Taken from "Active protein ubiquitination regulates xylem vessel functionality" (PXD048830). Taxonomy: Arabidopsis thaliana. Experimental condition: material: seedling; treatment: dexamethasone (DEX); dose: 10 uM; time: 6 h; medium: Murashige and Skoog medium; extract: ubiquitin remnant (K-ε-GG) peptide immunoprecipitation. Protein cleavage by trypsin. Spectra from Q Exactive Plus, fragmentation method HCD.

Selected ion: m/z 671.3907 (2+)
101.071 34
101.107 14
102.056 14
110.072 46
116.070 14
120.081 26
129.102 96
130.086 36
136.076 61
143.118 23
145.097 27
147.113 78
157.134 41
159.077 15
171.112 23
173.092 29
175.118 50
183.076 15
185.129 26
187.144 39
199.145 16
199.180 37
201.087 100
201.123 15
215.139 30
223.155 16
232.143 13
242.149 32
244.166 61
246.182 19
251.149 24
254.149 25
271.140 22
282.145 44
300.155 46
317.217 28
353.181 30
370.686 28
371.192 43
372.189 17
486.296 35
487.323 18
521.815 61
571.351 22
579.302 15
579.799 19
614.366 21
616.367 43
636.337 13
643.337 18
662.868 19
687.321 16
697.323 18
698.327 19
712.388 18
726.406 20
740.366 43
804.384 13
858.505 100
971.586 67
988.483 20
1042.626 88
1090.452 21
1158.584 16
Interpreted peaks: [(147.113, "y(1)"), (246.182, "y(2)"), (317.217, "y(3)"), (487.323, "y(5)"), (616.367, "y(6)"), (858.505, "y(7)"), (971.586, "y(8)"), (486.296, "y(8)^2"), (1042.626, "y(9)"), (521.815, "y(9)^2"), (571.351, "y(10)^2"), (201.087, "b(2)"), (300.155, "b(3)"), (371.192, "b(4)"), (129.102, "y(1)-H2O"), (130.086, "y(1)-NH3"), (183.076, "b(2)-H2O"), (282.145, "b(3)-H2O"), (353.181, "b(4)-H2O"), (102.056, "a(1)"), (173.092, "a(2)"), (143.118, "internal-AV-CO"), (157.134, "internal-AI-CO"), (171.112, "internal-AV"), (185.129, "internal-AI"), (242.149, "internal-AVA"), (372.189, "internal-K(+114.04)E"), (101.107, "immonium K")]
Likeliest peptide: EAVAIK(+114.04)EAVAVK [firm, 99%]
Precursor error: +0.4 ppm
Share of listed intensity explained: 57%
Backbone bonds with an ion: 9 of 11
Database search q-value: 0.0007
Precursor neutral mass: 1340.767 Da